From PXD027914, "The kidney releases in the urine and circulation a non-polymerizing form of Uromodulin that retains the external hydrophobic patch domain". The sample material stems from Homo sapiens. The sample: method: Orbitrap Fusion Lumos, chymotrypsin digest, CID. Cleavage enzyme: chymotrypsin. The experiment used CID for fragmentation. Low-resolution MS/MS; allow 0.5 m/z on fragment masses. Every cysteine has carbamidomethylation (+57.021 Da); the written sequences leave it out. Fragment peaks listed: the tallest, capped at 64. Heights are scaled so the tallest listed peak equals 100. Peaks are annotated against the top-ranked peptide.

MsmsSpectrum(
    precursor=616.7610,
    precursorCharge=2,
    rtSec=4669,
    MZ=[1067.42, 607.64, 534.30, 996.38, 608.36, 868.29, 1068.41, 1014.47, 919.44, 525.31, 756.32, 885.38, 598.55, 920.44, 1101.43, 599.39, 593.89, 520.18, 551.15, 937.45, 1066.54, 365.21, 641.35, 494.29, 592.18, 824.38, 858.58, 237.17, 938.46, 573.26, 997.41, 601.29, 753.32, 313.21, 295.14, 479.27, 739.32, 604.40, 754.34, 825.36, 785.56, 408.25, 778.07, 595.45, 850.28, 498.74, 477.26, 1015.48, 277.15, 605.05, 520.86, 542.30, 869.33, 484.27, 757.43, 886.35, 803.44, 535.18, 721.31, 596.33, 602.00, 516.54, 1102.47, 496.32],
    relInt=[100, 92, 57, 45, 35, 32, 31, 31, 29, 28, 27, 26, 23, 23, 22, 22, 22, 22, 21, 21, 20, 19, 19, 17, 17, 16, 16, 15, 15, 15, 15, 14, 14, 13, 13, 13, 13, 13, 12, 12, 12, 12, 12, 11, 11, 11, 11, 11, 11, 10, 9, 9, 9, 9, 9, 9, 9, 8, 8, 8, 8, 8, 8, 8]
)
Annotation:
237.17 → y2
365.21 → y3
494.29 → y4
641.35 → y5
756.32 → y6
885.38 → y7
1014.47 → y8
1101.43 → y9
592.18 → b5
868.29 → b7
996.38 → b8
1067.42 → b9
534.30 → b9(2+)
721.31 → b6-18
850.28 → b7-18
477.26 → y4-17 or b4
739.32 → b6 or y6-17
607.64 → precursor-18(2+)
757.43 → y6 isotope
869.33 → b7 isotope
886.35 → y7 isotope
1015.48 → y8 isotope
1068.41 → b9 isotope
1102.47 → y9 isotope
Sequence: MSEEDFEKAF - 99%
PTMs: none
Error: +0.6 ppm
Matched intensity: 51%
Bonds covered: 9 of 9
Taxon: Homo sapiens
Observed mass: 1231.507 Da